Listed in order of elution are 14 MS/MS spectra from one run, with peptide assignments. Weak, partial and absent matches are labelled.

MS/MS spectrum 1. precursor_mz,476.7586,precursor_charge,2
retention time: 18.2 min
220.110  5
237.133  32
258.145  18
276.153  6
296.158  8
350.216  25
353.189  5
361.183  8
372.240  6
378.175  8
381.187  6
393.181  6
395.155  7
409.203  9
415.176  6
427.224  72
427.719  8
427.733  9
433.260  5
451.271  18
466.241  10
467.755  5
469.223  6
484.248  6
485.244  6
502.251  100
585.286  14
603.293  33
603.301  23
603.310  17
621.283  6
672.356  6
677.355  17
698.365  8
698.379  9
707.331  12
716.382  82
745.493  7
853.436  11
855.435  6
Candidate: IVHTPEEK, 0.80
Assignments:
y4	502.251
b3	350.216
y5	603.301
b4	451.271
y2-H2O	258.145
b6	677.355
y5-H2O	585.286
y2	276.153
y4-H2O	484.248
precursor-H2O++	467.755
b4-H2O	433.260

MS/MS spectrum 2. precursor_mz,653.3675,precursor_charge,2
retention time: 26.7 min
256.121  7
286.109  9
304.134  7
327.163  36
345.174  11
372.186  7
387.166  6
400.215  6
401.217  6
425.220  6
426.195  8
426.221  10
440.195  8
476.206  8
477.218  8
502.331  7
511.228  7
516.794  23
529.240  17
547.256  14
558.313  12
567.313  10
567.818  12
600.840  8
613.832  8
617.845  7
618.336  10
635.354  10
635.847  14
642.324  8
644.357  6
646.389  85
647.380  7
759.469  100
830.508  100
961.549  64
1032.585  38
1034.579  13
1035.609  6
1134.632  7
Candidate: ATTAMAIGSNIKK, 0.99
Calculated mass: 1304.7122 Da
Order taken from the database: G8-S9, N10-K13
Assignments:
y7	759.469
y8	830.508
y6	646.389
y9	961.549
y10	1032.585
b4-H2O	327.163
y10++	516.794
b6-H2O	529.240
b6	547.256
y11-H2O++	558.313
y11++ isotope	567.818
b4	345.174
y11++	567.313
b7-H2O	642.324
internal-IGSN	372.186
internal-TAM	304.134
y12++	617.845
y4	502.331
precursor-H2O++	644.357

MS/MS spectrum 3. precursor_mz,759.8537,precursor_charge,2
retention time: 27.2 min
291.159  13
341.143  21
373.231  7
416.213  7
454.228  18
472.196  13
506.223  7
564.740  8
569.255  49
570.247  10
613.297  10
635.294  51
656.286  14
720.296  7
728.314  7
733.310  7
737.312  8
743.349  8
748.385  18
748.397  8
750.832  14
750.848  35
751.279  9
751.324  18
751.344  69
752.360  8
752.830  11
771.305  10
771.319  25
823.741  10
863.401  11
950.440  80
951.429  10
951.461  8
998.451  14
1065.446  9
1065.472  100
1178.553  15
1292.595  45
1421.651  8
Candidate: PENLDSDLNTESGK, 0.99
Calculated mass: 1517.6845 Da
Order taken from the database: T10-K14
Assignments:
y10	1065.472
y9	950.440
precursor-NH3++	751.344
y6	635.294
b5	569.255
y12	1292.595
precursor-H2O++	750.848
b7	771.319
b3	341.143
y7	748.385
b4	454.228
y11	1178.553
b9	998.451
b6	656.286
y8	863.401
y13	1421.651

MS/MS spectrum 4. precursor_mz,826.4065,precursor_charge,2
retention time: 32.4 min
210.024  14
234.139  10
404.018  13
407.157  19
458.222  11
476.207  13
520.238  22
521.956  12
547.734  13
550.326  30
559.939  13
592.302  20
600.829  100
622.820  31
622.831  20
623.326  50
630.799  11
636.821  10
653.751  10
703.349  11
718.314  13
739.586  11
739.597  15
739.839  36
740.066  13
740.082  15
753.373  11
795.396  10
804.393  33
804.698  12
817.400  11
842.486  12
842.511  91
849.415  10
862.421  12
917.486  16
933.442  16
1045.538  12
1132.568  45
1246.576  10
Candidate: NEYISQITAQNSQR, 0.90
Calculated mass: 1650.7962 Da
Order taken from the database: N1-Y3, A9-R14
Assignments:
y11++	623.326
y10	1132.568
y7	804.393
b4	520.238
b3	407.157
y8	917.486
b6-NH3	718.314
y9	1045.538
y6	703.349
precursor-H2O++	817.400

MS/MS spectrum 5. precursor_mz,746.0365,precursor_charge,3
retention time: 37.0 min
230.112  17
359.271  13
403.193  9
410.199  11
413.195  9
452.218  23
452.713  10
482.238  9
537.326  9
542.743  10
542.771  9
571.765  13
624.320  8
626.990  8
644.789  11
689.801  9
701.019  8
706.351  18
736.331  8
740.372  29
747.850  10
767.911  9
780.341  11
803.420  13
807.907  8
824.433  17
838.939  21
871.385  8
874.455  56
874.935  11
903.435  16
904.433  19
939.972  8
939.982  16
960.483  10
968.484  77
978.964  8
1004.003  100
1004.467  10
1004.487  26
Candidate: TQAGMAAAGSHTGSLASNYTVLK, 0.90
Calculated mass: 2235.0954 Da
Order taken from the database: T1-Q2, G9-T12, G13-T20, V21-K23
Assignments:
y21++	1004.003
y20++	968.484
y18++	874.455
precursor-NH3+++	740.372
y17++	838.939
b2	230.112
y3	359.271
y16++	803.420
b12++	542.743
y15++	767.911
y19++	939.972

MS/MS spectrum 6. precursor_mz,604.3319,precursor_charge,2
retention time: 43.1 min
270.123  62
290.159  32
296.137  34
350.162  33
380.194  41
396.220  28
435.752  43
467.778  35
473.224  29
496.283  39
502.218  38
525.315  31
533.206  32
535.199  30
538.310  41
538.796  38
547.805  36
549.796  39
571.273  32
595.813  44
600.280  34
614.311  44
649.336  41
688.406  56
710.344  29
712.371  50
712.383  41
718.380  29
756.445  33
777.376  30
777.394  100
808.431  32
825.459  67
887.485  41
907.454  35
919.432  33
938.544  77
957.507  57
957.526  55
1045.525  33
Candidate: HISNFILLHN, 0.99
Calculated mass: 1206.6509 Da
Order taken from the database: H1-I2, F5-I6
Assignments:
b8	938.544
b7	825.459
y2	270.123
y8	957.507
precursor-NH3++	595.813
y7++	435.752
b9++	538.310
b6	712.383
y4	496.283
y6	756.445
b7-NH3	808.431

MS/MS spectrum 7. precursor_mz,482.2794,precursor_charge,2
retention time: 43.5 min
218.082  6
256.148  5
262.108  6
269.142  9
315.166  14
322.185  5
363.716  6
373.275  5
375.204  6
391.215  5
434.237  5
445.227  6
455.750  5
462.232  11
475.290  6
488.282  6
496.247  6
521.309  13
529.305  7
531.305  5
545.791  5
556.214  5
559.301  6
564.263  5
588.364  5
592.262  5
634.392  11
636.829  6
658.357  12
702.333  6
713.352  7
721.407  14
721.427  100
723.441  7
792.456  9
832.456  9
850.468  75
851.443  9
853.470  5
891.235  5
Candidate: LESLNFIK, 0.98
Calculated mass: 962.5437 Da
Order taken from the database: N5-K8
Assignments:
y6	721.427
y7	850.468
internal-SLN	315.166
y4	521.309
internal-SLNF	462.232
y5	634.392
y7-H2O	832.456
internal-LNF	375.204

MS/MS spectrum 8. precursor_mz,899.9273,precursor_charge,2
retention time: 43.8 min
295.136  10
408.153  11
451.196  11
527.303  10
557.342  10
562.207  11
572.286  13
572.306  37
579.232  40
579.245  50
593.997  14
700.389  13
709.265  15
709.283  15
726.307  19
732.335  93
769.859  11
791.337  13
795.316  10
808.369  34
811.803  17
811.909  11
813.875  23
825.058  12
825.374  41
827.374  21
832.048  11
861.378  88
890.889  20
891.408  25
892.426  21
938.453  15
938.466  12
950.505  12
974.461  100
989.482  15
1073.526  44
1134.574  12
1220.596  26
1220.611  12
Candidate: ATYNEFVIEC(cam)PNVDK, 0.99
Calculated mass: 1797.8244 Da
Order taken from the database: A1-T2, Y3-E5, P11-K15
Assignments:
y8	974.461
y6	732.335
y7	861.378
b5	579.245
y9	1073.526
b7	825.374
y5	572.306
y10	1220.596
precursor-NH3++	891.408
y13++	813.875
b6	726.307
b6-NH3	709.283
b8	938.466
b5-NH3	562.207

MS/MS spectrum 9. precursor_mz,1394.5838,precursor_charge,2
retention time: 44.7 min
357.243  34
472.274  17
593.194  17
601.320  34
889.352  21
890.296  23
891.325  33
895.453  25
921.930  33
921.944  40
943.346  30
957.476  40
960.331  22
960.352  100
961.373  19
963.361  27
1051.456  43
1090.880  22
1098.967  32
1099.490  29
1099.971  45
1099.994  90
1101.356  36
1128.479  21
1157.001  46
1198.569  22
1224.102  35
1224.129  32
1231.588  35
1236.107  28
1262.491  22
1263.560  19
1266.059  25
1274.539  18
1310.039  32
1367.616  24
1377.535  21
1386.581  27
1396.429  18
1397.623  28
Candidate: EMESDPEAAPAEEEDADEEIEDLPK, 0.60
Assignments:
b9	960.352
y3	357.243
y5	601.320
y20++	1098.967
y4	472.274

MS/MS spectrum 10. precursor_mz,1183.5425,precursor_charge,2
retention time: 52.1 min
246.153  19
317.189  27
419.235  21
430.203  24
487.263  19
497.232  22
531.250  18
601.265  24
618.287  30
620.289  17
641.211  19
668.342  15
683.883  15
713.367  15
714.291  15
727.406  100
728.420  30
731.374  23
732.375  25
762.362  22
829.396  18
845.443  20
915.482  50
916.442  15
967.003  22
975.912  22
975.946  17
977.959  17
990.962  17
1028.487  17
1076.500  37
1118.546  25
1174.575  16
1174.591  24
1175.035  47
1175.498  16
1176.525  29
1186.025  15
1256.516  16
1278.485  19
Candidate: TNSLAMLNAC(cam)DEMSTPLAEAAR, 0.90
Calculated mass: 2365.0712 Da
Order taken from the database: T1-L4, A5-M6, N8-A9, D11-M13, S14-T15, P16-E19, A21-R22
Assignments:
y7	727.406
y9	915.482
precursor-NH3++	1175.035
b10	1076.500
b6	618.287
y3	317.189
b6-NH3	601.265
b7	731.374
y2	246.153
y18++	975.946
b9	916.442
b7-H2O	713.367

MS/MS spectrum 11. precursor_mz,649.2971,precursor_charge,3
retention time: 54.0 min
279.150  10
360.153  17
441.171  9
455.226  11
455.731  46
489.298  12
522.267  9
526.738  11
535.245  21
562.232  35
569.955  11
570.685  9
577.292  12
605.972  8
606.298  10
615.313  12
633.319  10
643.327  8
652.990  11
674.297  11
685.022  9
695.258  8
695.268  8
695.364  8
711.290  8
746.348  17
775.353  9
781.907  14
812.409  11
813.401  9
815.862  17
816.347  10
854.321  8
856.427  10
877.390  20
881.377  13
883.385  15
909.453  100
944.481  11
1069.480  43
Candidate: AIMPDFAMC(cam)PYC(cam)GTALK, 0.90
Calculated mass: 1944.8606 Da
Order taken from the database: A1-I2, P4-A7, Y11-C12, G13-K17
Assignments:
y8	909.453
y9	1069.480
internal-PDFAM	562.232
y9++	535.245
b8	877.390
internal-PDF	360.153
y14++	815.862
b7	746.348
y15++	881.377
y5	489.298
y9-NH3++	526.738
y7	812.409
y8++	455.226

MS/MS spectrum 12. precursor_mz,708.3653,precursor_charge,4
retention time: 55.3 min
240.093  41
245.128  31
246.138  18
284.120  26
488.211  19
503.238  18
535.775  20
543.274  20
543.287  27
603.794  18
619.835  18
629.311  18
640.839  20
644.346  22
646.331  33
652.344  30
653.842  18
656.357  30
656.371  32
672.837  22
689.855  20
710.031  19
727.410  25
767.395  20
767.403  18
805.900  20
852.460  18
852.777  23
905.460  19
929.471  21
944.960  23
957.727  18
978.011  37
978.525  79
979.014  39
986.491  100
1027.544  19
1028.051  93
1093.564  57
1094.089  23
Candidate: GAEQFIMVATSRPETLLGDSAIATHSK, 0.90
Calculated mass: 2829.4331 Da
Order taken from the database: G1-M7, A9-L17, D19-S20, A23-K27
Assignments:
y10	986.491
y19++	978.011
y6	656.371
y19+++	652.344
y5	543.287
y7	727.410
y9	929.471
y20++	1027.544

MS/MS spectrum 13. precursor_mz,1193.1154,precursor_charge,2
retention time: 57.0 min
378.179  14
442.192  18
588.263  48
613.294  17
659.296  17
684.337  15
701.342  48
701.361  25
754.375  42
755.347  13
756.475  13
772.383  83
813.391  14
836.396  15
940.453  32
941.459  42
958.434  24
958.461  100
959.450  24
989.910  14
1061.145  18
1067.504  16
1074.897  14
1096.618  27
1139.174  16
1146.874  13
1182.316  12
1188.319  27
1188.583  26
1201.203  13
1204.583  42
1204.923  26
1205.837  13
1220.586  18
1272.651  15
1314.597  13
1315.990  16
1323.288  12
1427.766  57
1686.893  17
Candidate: EQSTAAIAWPAYPQDQGLGIIR, 0.90
Calculated mass: 2384.2125 Da
Order taken from the database: E1-A6, P10-Y12, P13-D15, Q16-R22
Assignments:
b9	958.461
b8	772.383
y13	1427.766
b6	588.263
b7	701.342
b8-H2O	754.375
b9-H2O	940.453
y10	1096.618
y7	756.475
b8-NH3	755.347

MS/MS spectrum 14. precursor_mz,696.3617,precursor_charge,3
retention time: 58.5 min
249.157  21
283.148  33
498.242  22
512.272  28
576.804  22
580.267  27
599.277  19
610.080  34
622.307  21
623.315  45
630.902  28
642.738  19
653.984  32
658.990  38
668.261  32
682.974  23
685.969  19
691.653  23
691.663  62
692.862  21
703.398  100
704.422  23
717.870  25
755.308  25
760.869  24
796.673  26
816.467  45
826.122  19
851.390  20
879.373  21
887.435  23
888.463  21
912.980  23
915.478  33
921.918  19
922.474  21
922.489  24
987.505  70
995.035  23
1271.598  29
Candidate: IMLAGHADEIGYLVQSIEK, 0.60
Assignments:
y6	703.398
y18++	987.505
y7	816.467
b12	1271.598
y17-H2O++	912.980
b13++	692.862

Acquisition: The biological material was derived from Candidatus Lokiarchaeum ossiferum. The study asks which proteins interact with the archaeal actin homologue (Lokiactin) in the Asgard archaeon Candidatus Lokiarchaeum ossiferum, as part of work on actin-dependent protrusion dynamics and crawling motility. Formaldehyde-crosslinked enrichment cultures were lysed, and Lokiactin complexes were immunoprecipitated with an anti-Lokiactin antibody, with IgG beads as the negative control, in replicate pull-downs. Experimental condition: material: formaldehyde-crosslinked cell lysate; treatment: anti-Lokiactin antibody pull-down; extract: immunoprecipitation, on-bead digest. Proteins were proteolysed with trypsin. Analysis was carried out on timsTOF HT.